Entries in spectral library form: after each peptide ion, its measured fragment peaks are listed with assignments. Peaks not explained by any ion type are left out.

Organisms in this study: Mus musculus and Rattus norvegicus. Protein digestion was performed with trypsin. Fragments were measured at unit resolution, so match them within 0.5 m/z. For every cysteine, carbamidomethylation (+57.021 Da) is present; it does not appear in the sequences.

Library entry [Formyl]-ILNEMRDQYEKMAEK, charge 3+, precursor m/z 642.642
• 836.67 1.000 "y13++"
• 715.16 0.472 "y11++"
• 779.62 0.390 "y12++"
• 595.84 0.224 "y14+++"
• 770.71 0.206 "y12-H2O++"
• 900.56 0.185 "b7+"
• 514.07 0.150 "y8++"
• 735.50 0.137 "y6+"
• 898.58 0.130 "y7+"
• 558.15 0.125 "y13+++"
• 606.53 0.123 "y5+"
• 890.72 0.116 "b14++"
• 478.36 0.081 "y4+"
• 1028.65 0.081 "b8+"
• 1320.85 0.063 "b10+"
• 901.46 0.054 "b7+ M+1"
• 607.37 0.051 "y5+ M+1"
• 1321.76 0.040 "b10+ M+1"
• 1029.64 0.040 "b8+ M+1"
Chance of being right: 0.85

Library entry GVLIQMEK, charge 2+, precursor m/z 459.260
• 761.47 1.000 "y6+"
• 381.20 0.943 "y6++"
• 648.38 0.699 "y5+"
• 535.27 0.551 "y4+"
• 270.11 0.288 "b3+"
• 407.15 0.143 "y3+"
• 383.24 0.142 "b4+"
• 157.03 0.121 "b2+"
• 771.51 0.100 "b7+"
• 536.09 0.097 "y4+ M+1"
• 511.29 0.068 "b5+"
• 276.23 0.044 "y2+"
• 147.14 0.035 "y1+"
• 642.42 0.028 "b6+"
• 494.33 0.024 "b5-NH3+"
• 384.33 0.018 "b4+ M+1"
Chance of being right: 0.99